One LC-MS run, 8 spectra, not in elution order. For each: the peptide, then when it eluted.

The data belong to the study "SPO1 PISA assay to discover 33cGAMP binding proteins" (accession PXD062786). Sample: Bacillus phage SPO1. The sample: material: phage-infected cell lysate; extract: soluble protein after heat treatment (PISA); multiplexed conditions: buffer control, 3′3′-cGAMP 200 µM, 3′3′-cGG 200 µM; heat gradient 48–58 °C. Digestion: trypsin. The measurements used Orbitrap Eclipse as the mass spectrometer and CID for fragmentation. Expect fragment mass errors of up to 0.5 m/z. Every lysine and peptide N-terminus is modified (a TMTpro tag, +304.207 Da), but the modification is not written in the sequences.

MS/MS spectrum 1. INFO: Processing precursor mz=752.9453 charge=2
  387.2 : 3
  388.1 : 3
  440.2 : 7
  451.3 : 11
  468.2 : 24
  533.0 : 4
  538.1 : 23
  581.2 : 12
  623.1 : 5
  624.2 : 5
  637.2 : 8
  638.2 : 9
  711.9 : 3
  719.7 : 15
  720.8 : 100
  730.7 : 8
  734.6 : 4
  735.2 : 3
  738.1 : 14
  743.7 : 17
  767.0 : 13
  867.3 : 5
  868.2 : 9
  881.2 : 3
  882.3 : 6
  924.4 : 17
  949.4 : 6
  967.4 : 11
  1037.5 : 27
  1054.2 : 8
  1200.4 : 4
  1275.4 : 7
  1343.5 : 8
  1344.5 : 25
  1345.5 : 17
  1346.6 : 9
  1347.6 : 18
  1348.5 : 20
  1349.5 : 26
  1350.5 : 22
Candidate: YLGETVSK [confident]
What each peak is: 440.2 = a1 | 451.3 = y1 | 468.2 = b1 | 538.1 = y2 | 581.2 = b2 | 637.2 = y3 | 638.2 = b3 | 738.1 = y4 | 743.7 = prec-H2O++ | 767.0 = b4 | 867.3 = y5 | 868.2 = b5 | 924.4 = y6 | 949.4 = b6-H2O | 967.4 = b6 | 1037.5 = y7 | 1054.2 = b7
Eluted at 90.3 min

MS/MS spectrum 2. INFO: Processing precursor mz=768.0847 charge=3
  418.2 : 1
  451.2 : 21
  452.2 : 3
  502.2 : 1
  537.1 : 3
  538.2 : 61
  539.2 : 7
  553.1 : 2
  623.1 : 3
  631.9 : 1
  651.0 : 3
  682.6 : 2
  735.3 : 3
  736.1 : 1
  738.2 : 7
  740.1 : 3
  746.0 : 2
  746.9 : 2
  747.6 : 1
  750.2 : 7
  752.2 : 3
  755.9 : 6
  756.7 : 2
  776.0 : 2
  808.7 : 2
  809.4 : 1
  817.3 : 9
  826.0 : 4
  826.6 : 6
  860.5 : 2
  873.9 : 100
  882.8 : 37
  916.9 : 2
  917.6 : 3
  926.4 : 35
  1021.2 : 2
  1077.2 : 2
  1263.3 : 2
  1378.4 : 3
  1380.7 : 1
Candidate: TM(ox)PQLGESVTEGTISK [confident]
What each peak is: 451.2 = y1 | 452.2 = y1 isotope | 538.2 = y2 | 539.2 = y2 isotope | 553.1 = b2 | 623.1 = b9-H2O++ | 651.0 = y3 | 682.6 = b10++ | 735.3 = y4-NH3 | 736.1 = y4-NH3 isotope | 738.2 = b11-H2O++ | 750.2 = a4 | 752.2 = y4 | 817.3 = b13-H2O++ | 873.9 = b14-H2O++ | 882.8 = b14++ | 926.4 = b15++ | 1263.3 = b9
Eluted at 105.5 min

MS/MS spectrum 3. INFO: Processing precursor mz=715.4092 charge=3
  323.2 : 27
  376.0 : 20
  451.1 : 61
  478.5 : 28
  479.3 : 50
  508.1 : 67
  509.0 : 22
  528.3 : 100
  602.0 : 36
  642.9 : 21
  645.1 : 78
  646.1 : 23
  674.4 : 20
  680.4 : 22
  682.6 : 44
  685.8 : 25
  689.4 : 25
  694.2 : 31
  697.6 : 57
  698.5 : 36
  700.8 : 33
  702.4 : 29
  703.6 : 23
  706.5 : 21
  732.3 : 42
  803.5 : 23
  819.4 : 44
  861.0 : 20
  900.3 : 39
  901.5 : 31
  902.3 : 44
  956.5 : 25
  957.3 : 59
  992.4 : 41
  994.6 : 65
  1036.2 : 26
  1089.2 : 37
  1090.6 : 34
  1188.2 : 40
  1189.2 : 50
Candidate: AALGDEVEVPTLHGK [confident]
What each peak is: 323.2 = y3++ | 376.0 = b1 | 451.1 = y1 | 478.5 = y6++ | 508.1 = y2 | 509.0 = y2 isotope | 528.3 = y7++ | 645.1 = y3 | 646.1 = y3 isotope | 694.2 = b11++ | 706.5 = y10++ | 732.3 = b5 | 861.0 = b6 | 956.5 = y6 | 1089.2 = b8
Eluted at 123.8 min

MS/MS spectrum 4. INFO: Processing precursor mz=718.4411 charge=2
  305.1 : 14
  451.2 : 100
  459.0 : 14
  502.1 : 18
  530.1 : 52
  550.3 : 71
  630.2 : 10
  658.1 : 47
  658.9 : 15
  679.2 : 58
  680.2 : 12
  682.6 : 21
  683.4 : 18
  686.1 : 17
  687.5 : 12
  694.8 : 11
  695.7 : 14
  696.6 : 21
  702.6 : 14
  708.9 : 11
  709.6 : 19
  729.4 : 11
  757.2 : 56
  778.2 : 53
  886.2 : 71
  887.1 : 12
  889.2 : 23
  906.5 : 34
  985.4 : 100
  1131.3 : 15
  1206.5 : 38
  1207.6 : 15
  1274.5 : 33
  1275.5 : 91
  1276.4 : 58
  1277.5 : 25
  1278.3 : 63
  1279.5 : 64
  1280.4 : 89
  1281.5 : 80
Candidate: PGAQVEVK [confident]
What each peak is: 451.2 = y1 | 459.0 = b2 | 502.1 = a3 | 530.1 = b3 | 550.3 = y2 | 630.2 = a4 | 658.1 = b4 | 658.9 = b4 isotope | 679.2 = y3 | 680.2 = y3 isotope | 709.6 = prec-H2O++ | 757.2 = b5 | 778.2 = y4 | 886.2 = b6 | 887.1 = b6 isotope | 906.5 = y5 | 985.4 = b7
Eluted at 69.3 min

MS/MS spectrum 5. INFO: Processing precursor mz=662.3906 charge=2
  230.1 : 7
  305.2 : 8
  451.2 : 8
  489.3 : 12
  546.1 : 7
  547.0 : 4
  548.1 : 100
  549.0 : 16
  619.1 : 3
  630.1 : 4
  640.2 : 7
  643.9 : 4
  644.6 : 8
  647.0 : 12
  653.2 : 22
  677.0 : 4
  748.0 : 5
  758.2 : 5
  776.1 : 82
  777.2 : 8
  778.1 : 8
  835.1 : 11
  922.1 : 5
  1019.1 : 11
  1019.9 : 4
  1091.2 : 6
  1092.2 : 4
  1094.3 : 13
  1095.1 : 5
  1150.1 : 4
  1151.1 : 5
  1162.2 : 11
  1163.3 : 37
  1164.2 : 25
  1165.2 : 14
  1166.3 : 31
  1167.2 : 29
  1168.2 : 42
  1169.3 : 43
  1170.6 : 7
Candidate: PSGTEPK [confident]
What each peak is: 451.2 = y1 | 489.3 = b2 | 546.1 = b3 | 548.1 = y2 | 549.0 = y2 isotope | 619.1 = a4 | 647.0 = b4 | 653.2 = prec-H2O++ | 677.0 = y3 | 758.2 = b5-H2O | 776.1 = b5 | 777.2 = b5 isotope | 778.1 = y4 | 835.1 = y5 | 922.1 = y6
Eluted at 30.6 min

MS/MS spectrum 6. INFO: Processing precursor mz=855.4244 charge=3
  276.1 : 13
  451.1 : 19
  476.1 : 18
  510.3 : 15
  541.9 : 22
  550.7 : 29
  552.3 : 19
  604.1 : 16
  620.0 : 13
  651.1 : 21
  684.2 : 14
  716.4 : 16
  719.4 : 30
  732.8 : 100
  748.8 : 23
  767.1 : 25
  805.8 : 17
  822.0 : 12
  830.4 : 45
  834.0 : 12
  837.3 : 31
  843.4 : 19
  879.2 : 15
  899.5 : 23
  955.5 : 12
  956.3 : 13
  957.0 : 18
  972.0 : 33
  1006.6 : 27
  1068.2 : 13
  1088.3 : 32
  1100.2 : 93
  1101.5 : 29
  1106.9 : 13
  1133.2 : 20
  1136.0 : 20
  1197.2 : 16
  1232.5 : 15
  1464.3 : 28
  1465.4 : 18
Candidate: AYDM(ox)NGQPGLELTSYQSLTR [confident]
What each peak is: 276.1 = y2 | 476.1 = y4 | 550.7 = b7++ | 604.1 = y5 | 684.2 = y12++ or b10++ | 732.8 = y13++ | 748.8 = b11++ | 767.1 = y6 | 837.3 = y7-NH3 | 899.5 = b14++ | 956.3 = y17++ | 972.0 = b6 or b15-H2O++ | 1068.2 = y9 | 1088.3 = b17++ | 1100.2 = b7 | 1136.0 = b18-H2O++ | 1197.2 = b8 or y10 | 1464.3 = y13 | 1465.4 = y13 isotope
Eluted at 131.5 min

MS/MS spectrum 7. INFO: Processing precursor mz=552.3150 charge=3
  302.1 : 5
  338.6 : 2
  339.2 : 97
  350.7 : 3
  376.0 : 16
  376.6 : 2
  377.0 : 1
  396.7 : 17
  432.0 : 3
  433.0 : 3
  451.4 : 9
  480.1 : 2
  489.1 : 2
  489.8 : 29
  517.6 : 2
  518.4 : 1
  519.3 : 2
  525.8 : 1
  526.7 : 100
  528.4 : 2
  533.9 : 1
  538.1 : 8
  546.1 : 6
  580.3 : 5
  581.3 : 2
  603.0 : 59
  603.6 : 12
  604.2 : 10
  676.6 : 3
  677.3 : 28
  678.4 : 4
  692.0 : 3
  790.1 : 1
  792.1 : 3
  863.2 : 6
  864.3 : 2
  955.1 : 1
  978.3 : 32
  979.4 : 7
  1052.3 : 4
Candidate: NAIPYDPEK [confident]
What each peak is: 339.2 = y3++ | 350.7 = b4++ | 396.7 = y4++ | 432.0 = b5++ | 489.8 = b6++ | 517.6 = y6-H2O++ | 526.7 = y6++ | 538.1 = b7++ | 580.3 = y2 | 581.3 = y2 isotope | 603.0 = b3 or b8++ | 677.3 = y3 | 678.4 = y3 isotope | 792.1 = y4 | 863.2 = b5 | 864.3 = b5 isotope | 978.3 = b6 | 979.4 = b6 isotope | 1052.3 = y6
Eluted at 90.9 min

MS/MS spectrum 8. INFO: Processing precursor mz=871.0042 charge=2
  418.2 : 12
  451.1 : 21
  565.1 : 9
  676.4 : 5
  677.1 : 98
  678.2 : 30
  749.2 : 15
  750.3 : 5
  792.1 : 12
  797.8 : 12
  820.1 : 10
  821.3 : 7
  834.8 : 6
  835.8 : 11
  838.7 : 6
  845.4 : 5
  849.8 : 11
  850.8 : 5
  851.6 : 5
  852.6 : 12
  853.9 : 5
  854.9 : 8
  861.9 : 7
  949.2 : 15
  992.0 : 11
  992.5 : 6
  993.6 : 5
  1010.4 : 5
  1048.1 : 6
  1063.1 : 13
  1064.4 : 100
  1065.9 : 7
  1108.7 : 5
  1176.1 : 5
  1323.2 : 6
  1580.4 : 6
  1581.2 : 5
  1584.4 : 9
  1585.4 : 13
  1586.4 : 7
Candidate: LFLAAEDPEK [confident]
What each peak is: 418.2 = b1 | 451.1 = y1 | 565.1 = b2 | 677.1 = y3 | 749.2 = b4 | 750.3 = b4 isotope | 792.1 = y4 | 820.1 = b5 | 861.9 = prec-H2O++ | 949.2 = b6 | 992.5 = y6 | 1063.1 = y7 | 1064.4 = b7
Eluted at 147.9 min